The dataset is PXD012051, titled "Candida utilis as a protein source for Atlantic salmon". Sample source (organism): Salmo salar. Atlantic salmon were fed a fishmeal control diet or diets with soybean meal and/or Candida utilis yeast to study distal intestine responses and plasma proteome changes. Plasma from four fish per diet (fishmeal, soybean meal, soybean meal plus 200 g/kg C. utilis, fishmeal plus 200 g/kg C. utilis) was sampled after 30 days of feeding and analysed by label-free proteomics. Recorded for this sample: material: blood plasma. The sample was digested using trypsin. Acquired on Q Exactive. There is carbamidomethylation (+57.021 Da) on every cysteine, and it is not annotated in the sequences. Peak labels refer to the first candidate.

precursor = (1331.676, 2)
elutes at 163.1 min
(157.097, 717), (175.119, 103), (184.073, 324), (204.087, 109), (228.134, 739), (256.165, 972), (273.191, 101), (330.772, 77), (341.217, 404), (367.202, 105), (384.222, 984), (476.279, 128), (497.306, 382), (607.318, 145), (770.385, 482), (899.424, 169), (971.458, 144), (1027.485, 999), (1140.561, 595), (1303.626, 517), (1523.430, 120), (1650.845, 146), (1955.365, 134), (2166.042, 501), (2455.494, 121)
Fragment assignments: 157.097 [b1], 175.119 [y1], 228.134 [VQ internal], 256.165 [b2], 341.217 [VQL internal], 367.202 [b3-17], 384.222 [b3], 476.279 [y4], 497.306 [b4], 607.318 [y5], 770.385 [y6], 899.424 [y7], 1027.485 [y9], 1140.561 [y10], 1303.626 [y11], 2166.042 [y19]
Assignment: [+43.0058]-LVQLPTTTDSFLYLGAEYMSTIR
Estimated confidence: 90%
Mods: carbamylation on the N-terminus; Elemental formula: C120H188N28O38S; Share of listed intensity explained: 86%; Backbone bonds with an ion: 12 of 22; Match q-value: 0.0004; Neutral mass: 2661.337 Da